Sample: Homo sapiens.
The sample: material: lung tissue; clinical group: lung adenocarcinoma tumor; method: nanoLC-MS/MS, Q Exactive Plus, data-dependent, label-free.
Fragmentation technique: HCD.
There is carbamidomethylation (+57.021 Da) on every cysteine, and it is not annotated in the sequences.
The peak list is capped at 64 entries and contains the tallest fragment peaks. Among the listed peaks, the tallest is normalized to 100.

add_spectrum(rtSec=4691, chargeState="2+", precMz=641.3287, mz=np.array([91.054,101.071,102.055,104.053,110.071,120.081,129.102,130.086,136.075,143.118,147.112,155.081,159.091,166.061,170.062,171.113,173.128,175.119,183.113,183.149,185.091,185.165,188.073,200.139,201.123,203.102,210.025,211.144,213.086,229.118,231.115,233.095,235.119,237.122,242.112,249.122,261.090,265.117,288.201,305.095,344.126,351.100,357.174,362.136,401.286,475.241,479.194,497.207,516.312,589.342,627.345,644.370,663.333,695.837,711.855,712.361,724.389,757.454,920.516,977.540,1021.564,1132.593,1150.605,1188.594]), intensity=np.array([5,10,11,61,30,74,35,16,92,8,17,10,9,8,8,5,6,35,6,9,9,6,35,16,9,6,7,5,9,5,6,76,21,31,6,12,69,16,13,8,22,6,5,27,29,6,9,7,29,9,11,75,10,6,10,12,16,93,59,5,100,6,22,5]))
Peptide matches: {"METYLQDILR": 0.99}
Calculated monoisotopic mass: 1280.6435 Da
Error: -0.5 ppm
Protein: Collagen alpha-6(VI) chain (COL6A6, A6NMZ7)
Location: 1210-1219
Species: Homo sapiens
Neutral mass: 1280.643 Da
Order not shown by the fragments: none
Labelled peaks:
| m/z | ion |
|---|---|
| 101.071 | imm(Q) |
| 102.055 | imm(E) |
| 104.053 | imm(M) |
| 136.075 | imm(Y) |
| 175.119 | y1 |
| 201.123 | int. DI-CO |
| 229.118 | int. DI |
| 233.095 | a2 |
| 237.122 | int. TY-CO |
| 261.090 | b2 |
| 265.117 | int. TY |
| 288.201 | y2 |
| 344.126 | b3-H2O |
| 357.174 | int. LQD |
| 362.136 | b3 |
| 401.286 | y3 |
| 516.312 | y4 |
| 627.345 | y5-NH3 |
| 644.370 | y5 |
| 757.454 | y6 |
| 920.516 | y7 |
| 1021.564 | y8 |
| 1132.593 | y9-H2O |
| 1150.605 | y9 |